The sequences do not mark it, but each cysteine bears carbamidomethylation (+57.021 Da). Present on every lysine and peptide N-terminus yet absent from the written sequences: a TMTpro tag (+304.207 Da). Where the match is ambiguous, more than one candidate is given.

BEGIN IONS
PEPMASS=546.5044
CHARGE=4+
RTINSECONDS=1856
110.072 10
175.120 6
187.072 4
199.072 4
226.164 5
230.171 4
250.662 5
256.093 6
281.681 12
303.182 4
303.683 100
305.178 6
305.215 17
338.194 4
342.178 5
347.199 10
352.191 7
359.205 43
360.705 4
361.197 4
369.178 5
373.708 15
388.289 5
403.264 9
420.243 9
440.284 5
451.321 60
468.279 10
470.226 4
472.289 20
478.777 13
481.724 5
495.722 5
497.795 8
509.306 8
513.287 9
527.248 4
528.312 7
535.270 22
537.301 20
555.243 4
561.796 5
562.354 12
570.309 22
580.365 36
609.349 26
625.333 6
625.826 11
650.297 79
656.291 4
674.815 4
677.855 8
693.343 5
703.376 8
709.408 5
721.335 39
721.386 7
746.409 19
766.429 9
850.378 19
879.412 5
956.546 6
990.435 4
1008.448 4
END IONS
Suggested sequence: DDDAETGLT(ph)DGEEK 55%; DDDAET(ph)GLTDGEEK 40%
The fragments leave the site open.
Fragment annotation, taking the likeliest candidate:
650.30 b3
451.32 y1
721.34 b4
580.37 y2
535.27 b2
850.38 b5
305.22 tag ion
562.35 y2-H2O
281.68 y2-H2O^2
766.43 y4
420.24 b1
693.34 a4
709.41 y3
226.16 y1^2
990.44 b7-H2O
1008.45 b7

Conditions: Source species: Mus musculus. Sample conditions: strain: C57BL/6J; material: substantia nigra; extract: phosphopeptide enrichment (Fe-NTA); method: TMTpro multiplex, Orbitrap LC-MS/MS; mixed conditions: alpha-synuclein monomer or preformed fibril injection, normoxia (21% oxygen) or hypoxia (11% oxygen). Proteins were proteolysed with trypsin. Fragmentation | HCD.